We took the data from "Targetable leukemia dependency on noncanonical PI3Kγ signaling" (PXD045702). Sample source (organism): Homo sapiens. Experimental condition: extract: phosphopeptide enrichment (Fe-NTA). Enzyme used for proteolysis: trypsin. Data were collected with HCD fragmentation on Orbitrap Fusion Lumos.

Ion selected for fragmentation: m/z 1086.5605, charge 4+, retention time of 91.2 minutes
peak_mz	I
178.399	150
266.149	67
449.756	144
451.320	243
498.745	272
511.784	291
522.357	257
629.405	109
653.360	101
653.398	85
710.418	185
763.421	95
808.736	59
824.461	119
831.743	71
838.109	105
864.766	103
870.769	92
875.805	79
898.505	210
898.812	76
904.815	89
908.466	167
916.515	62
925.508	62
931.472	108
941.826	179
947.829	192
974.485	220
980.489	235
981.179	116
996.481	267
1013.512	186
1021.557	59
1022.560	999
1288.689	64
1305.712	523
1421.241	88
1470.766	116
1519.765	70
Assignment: (+304.21)-RVS(+79.97)GPDPK(+304.21)PGSNC(+57.02)SPAQSVLSEVPSVPTNGMAK(+304.21)
Conf.: fairly high
Modifications: a TMTpro tag on the N-terminus, phosphorylation on S3, a TMTpro tag on K8, carbamidomethylation on C13 and a TMTpro tag on K33; Calculated mass: 4342.2272 Da; Cleavages seen: 14 of 32; Source protein: Ubiquitin-like modifier-activating enzyme 1 (UBA1, P22314); Position in protein: 11-43; Protein's organism: Homo sapiens; Order taken from the database: R1-D6, P7-K8, P9-Q17, S18-V19, S21-E22, P24-V26
Fragment annotation: 451.320 = y1; 522.357 = y2; 653.398 = y3; 710.418 = y4; 824.461 = y5; 925.508 = y6; 1022.560 = y7; 511.784 = y7++; 1305.712 = y10; 653.360 = y10++; 996.481 = b6; 498.745 = b6++; 763.421 = b8++; 808.736 = b17+++; 870.769 = b19+++; 908.466 = b20+++; 980.489 = b22+++; 1519.765 = b23++; 1013.512 = b23+++; 1288.689 = y10-NH3; 629.405 = b3-H3PO4; 898.505 = b6-H3PO4; 449.756 = b6-H3PO4++; 1421.241 = b22-H3PO4++; 1470.766 = b23-H3PO4++